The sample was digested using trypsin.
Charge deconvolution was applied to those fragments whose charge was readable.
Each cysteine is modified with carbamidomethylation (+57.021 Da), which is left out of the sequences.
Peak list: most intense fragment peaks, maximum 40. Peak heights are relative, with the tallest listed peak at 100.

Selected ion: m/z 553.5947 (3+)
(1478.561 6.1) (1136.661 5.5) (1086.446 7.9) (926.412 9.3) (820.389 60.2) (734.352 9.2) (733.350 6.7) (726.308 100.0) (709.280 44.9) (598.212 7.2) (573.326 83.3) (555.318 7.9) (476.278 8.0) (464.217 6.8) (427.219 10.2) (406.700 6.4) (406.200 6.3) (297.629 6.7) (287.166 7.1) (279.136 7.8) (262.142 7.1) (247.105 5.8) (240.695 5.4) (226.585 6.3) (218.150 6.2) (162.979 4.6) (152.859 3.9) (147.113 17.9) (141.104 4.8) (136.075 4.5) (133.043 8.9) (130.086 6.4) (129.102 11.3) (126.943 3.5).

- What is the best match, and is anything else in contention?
  KETHDDISCPTIDK - 99%

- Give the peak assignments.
  y1-18 (129.102) | y1-17 (130.086) | immonium C(cam) (133.043) | y1 (147.113) | y2 (262.142) | y5^2 (287.166) | b5-17^2 (297.629) | int PTID (427.219) | y4 (476.278) | y5-18 (555.318) | y5 (573.326) | b6-17 (709.280) | b6 (726.308) | y6 (733.350) | y7 (820.389) | b8 (926.412) | b9 (1086.446)

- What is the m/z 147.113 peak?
  m/z 147.113 is identified as y1, representing the last residue (K), charge 1+.

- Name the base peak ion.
  Peak m/z 726.308 -> b6: the first 6 residues (KETHDD), charge 1+.

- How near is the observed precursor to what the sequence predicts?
  A theoretical m/z of 553.5945 puts the error at +0.3 ppm.